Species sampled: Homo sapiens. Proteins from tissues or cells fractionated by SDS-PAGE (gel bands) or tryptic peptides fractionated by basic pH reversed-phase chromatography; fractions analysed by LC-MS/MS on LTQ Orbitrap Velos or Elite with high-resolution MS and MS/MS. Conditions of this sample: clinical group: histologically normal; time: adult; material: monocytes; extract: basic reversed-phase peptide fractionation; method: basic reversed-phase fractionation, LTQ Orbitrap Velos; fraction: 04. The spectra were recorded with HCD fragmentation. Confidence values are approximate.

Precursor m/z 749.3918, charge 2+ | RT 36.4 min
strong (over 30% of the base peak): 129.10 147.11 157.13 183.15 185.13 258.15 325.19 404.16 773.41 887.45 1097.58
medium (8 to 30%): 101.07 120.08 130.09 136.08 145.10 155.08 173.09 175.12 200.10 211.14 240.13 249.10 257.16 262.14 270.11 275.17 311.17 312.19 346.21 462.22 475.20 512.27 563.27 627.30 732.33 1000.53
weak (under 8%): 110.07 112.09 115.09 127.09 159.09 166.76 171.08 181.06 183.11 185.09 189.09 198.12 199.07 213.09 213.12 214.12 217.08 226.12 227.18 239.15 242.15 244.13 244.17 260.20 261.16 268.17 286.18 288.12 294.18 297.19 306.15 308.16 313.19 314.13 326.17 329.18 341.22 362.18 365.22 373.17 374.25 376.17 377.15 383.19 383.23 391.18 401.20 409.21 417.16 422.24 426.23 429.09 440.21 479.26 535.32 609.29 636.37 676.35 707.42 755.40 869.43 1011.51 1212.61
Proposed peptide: IATDPLNPLTAEDK
Conf.: secure
Could also be: none in contention
Modifications: none; Molecular formula: C65H108N16O24; Monoisotopic mass: 1496.7722 Da; Explained intensity: 64%; Order not fixed by the main ion series: I1-A2
Peaks accounted for: 129.10 [y1-H2O], 130.09 [y1-NH3], 145.10 [internal AT-CO], 147.11 [y1], 155.08 [internal AT-H2O], 157.13 [a2], 173.09 [internal AT], 183.15 [internal PL-CO], 185.09 [internal DP-CO], 185.13 [b2], 189.09 [internal TD-CO], 199.07 [internal TD-H2O], 211.14 [internal PL], 213.09 [internal DP], 217.08 [internal TD], 244.13 [y2-H2O], 262.14 [y2], 268.17 [b3-H2O], 270.11 [internal ATD-H2O], 286.18 [b3], 288.12 [internal ATD], 294.18 [internal PLT-H2O], 312.19 [internal PLT], 314.13 [internal TDP], 325.19 [internal PLN], 326.17 [internal DPL], 373.17 [y3-H2O], 383.19 [b4-H2O], 383.23 [internal PLTA], 391.18 [y3], 401.20 [b4], 417.16 [internal TAED], 422.24 [internal PLNP], 426.23 [internal NPLT], 440.21 [internal DPLN], 462.22 [y4], 512.27 [internal PLTAE], 563.27 [y5], 627.30 [internal PLTAED], 636.37 [internal PLNPLT], 676.35 [y6], 755.40 [y7-H2O], 773.41 [y7], 869.43 [y8-H2O], 887.45 [y8], 1000.53 [y9], 1097.58 [y10], 1212.61 [y11]